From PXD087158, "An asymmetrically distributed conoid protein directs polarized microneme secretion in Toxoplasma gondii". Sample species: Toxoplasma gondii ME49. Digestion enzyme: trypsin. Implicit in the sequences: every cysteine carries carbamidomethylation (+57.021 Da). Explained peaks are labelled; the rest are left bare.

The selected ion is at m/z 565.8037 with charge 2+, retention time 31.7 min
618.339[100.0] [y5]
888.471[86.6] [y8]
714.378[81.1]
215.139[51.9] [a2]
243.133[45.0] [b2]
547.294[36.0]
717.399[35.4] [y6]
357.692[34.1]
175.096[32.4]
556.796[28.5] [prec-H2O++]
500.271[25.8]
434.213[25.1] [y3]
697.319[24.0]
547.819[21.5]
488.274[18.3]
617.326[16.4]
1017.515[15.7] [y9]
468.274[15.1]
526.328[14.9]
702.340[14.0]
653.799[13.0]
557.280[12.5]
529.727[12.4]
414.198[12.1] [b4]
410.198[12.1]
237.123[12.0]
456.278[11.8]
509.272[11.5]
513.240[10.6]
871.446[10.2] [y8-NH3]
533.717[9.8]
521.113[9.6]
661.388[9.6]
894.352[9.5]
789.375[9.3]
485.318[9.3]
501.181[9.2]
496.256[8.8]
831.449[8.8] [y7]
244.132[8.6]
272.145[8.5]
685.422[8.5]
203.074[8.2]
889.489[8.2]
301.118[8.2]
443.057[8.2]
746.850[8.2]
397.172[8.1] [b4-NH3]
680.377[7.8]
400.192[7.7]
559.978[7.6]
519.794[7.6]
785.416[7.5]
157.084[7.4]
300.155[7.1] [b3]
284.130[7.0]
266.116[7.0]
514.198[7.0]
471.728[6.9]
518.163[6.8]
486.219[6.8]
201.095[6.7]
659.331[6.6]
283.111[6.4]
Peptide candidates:
#1 LEGNVALVCR (99%)
Modifications: only the fixed ones | Chemical formula: C47H83N15O15S | Calculated monoisotopic mass: 1129.5914 Da | Intensity explained: 39% | Cleavages seen: 6 of 9 | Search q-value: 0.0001 | From protein: Anonymous antigen-1, putative (TGME49_312630, S8ERI9) | Position in protein: 1271-1280 | Taxon: Toxoplasma gondii | Measured neutral mass: 1129.593 Da | Residues whose order the peaks leave open: A6-L7, V8-R10